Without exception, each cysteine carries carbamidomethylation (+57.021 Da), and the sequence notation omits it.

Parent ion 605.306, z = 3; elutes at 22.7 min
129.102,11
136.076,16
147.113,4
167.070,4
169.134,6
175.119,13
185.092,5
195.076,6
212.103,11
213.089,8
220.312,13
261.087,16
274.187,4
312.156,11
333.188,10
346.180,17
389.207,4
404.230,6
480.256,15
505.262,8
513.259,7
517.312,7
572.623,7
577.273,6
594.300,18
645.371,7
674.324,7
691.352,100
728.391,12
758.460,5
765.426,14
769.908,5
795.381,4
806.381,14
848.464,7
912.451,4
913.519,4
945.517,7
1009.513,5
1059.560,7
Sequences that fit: no reliable match
Observed mass: 1812.896 Da

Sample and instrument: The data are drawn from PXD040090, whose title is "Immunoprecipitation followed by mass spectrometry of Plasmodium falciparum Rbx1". The biological source of the sample is Plasmodium falciparum 3D7. Sample details: genotype: episomal PfRbx1-myc expression; treatment: Myc-Trap immunoprecipitation; extract: anti-Myc immunoprecipitate eluate. Enzyme: trypsin. How were the spectra acquired? On Q Exactive HF, using HCD.